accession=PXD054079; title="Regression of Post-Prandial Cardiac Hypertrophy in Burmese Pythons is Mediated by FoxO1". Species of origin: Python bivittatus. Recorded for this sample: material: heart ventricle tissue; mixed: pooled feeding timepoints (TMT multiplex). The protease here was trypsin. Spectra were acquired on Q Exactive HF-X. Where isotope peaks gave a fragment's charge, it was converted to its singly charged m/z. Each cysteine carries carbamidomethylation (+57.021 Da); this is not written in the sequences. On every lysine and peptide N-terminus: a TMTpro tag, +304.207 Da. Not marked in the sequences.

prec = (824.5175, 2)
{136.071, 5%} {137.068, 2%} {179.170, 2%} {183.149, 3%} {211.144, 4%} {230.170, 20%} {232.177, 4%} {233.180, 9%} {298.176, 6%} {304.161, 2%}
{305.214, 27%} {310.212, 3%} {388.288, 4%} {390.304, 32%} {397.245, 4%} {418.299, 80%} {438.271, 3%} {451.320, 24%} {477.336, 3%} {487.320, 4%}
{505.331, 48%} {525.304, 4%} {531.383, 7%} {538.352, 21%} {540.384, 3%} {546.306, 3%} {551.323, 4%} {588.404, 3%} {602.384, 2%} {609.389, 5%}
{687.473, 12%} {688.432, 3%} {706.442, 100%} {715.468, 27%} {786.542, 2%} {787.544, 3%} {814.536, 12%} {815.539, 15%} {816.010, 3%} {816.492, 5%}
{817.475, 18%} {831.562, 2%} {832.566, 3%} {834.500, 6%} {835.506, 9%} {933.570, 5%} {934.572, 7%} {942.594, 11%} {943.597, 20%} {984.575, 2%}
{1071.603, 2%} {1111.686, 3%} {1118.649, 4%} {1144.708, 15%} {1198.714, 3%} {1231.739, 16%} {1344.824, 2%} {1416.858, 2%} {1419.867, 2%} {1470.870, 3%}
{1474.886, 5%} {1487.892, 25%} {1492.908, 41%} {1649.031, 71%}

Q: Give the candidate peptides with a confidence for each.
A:
#1 ISPIVQPASK	99%

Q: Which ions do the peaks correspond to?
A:
| m/z | ion |
|---|---|
| 183.149 | internal PI-CO |
| 211.144 | internal PI |
| 298.176 | internal SPI |
| 305.214 | whole tag |
| 310.212 | internal PIV |
| 390.304 | a(1) |
| 397.245 | internal SPIV |
| 418.299 | b(1) |
| 438.271 | internal PIVQ |
| 451.320 | y(1) |
| 477.336 | a(2) |
| 487.320 | b(2)-H2O |
| 505.331 | b(2) |
| 538.352 | y(2) |
| 602.384 | b(3) |
| 609.389 | y(3) |
| 687.473 | a(4) |
| 688.432 | y(4)-H2O |
| 706.442 | y(4) |
| 715.468 | b(4) |
| 786.542 | a(5) |
| 814.536 | b(5) |
| 816.010 | parent-NH3++ |
| 816.492 | y(5)-H2O |
| 817.475 | y(5)-NH3 |
| 834.500 | y(5) |
| 933.570 | y(6) |
| 942.594 | b(6) |

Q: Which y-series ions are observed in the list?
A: y1, y2, y3, y4, y5 and y6.

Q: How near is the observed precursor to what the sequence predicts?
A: That is an error of -0.7 ppm, since the calculated m/z is 824.5181.